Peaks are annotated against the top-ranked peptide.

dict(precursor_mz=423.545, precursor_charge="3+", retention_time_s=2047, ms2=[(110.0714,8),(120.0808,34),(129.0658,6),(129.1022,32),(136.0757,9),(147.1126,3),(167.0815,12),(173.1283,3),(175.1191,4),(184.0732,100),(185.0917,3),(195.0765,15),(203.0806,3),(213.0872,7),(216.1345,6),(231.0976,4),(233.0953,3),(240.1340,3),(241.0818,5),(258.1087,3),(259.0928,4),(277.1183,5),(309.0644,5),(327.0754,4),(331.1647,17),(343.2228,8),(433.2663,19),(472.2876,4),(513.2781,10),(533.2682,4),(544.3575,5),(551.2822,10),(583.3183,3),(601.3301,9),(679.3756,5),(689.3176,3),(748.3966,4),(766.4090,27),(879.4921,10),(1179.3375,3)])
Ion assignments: {"551.2822": "y4", "679.3756": "y5", "766.4090": "y6", "879.4921": "y7", "259.0928": "b2", "277.1183": "y2-H2O", "533.2682": "y4-H2O", "748.3966": "y6-H2O", "241.0818": "b2-H2O", "231.0976": "a2", "472.2876": "int(SKKQ)", "120.0808": "imm(F)"}
Call: EEMLSKKQEF (prob. 0.99)
Mods: none | Elemental formula: C55H89N13O19S | Share of listed intensity explained: 28% | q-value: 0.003 | Precursor neutral mass: 1267.613 Da | Order not shown by the fragments: K7-F10

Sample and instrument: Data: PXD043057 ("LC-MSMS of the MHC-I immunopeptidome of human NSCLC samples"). In terms of species, the sample is from Homo sapiens. Sample details: material: lung tumor tissue; clinical group: non-small cell lung carcinoma; extract: MHC class I immunoprecipitation (W6/32), eluted peptides. Prep note: protease digestion skipped. Note that the instrument was orbitrap.